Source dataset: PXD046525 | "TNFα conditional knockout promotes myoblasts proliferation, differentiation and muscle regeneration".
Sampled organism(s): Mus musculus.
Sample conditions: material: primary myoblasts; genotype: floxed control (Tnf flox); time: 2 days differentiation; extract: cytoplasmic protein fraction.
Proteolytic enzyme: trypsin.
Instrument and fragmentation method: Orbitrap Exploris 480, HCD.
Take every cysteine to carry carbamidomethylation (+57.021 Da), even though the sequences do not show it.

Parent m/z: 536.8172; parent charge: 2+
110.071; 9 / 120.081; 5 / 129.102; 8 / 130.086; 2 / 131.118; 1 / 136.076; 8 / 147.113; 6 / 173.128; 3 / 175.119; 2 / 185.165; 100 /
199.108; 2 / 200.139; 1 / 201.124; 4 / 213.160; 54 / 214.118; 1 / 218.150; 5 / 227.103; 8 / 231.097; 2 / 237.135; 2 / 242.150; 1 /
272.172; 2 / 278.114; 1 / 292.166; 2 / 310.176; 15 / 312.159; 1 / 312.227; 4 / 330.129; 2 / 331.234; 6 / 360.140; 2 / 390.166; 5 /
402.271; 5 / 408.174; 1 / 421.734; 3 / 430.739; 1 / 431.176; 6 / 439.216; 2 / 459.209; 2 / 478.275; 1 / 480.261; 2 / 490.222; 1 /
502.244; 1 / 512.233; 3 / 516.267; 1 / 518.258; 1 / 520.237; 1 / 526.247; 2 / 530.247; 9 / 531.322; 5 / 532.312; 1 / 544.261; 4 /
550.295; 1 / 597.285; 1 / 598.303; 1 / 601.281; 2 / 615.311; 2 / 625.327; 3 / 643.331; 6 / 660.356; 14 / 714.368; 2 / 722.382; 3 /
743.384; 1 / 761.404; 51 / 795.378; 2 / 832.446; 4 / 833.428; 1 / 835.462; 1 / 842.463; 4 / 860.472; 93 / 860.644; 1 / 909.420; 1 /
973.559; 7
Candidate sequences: {"VIVTEEAIAK": "99%"}
Modifications: none
Molecular formula: C48H85N11O16
Precursor mass error: +2.1 ppm
Explained intensity: 75%
Bond coverage: 8 of 9
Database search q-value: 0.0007
Protein's organism: Mus musculus
Residues whose order the peaks leave open: none
Peak annotations: [(147.11, "y1"), (218.15, "y2"), (331.23, "y3"), (402.27, "y4"), (660.36, "y6"), (761.40, "y7"), (860.47, "y8"), (430.74, "y8++"), (973.56, "y9"), (213.16, "b2"), (312.23, "b3"), (129.10, "y1-H2O"), (130.09, "y1-NH3"), (200.14, "y2-H2O"), (201.12, "y2-NH3"), (643.33, "y6-NH3"), (842.46, "y8-H2O"), (421.73, "y8-H2O++"), (478.28, "y9-H2O++"), (185.17, "a2"), (231.10, "internal TE"), (330.13, "internal EEA"), (360.14, "internal TEE"), (431.18, "internal TEEA"), (459.21, "internal VTEE")]